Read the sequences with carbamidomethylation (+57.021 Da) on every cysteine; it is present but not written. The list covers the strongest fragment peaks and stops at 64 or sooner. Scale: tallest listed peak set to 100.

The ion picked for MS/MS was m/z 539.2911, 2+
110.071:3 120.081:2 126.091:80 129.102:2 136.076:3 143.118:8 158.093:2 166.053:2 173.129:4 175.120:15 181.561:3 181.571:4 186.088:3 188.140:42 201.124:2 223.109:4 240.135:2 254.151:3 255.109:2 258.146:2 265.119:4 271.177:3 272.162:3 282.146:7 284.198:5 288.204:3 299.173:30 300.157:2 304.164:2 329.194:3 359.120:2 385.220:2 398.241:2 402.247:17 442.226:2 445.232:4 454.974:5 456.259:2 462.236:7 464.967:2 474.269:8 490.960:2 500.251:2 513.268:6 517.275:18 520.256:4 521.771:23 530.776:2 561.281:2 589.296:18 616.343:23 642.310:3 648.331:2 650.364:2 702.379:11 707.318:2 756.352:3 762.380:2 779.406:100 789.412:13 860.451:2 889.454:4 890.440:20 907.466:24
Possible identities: {"K[Acetyl]QYVDNIR": "99%"}
Modifications: acetylation on K1 | Elemental formula: C47H76N14O15 | Theoretical neutral mass: 1076.5615 Da | Cleavages seen: 7 of 7 | Protein: ATP-dependent permease PDR12 (PDR12, Q02785) | Residues: 264-271 | Observed mass: 1076.568 Da | Residues whose order the peaks leave open: none
Fragment assignments:
- y1, 175.12
- y2, 288.20
- y3, 402.25
- y4, 517.28
- y5, 616.34
- y6, 779.41
- y7, 907.47
- b2, 299.17
- b3, 462.24
- y1-NH3, 158.09
- y3-NH3, 385.22
- y4-NH3, 500.25
- y6-NH3, 762.38
- y7-H2O, 889.45
- y7-NH3, 890.44
- y7-H2O^2+, 445.23
- b2-NH3, 282.15
- a1, 143.12
- a2, 271.18
- prec-NH3^2+, 530.78
- imm. K(ac)-NH3, 126.09
- imm. Y, 136.08

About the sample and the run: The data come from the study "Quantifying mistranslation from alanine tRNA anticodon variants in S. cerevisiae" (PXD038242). Sample species: Saccharomyces cerevisiae. Experimental condition: material: cells; medium: medium lacking leucine and uracil. Protein cleavage by trypsin. Which instrument and fragmentation? Orbitrap Eclipse and HCD.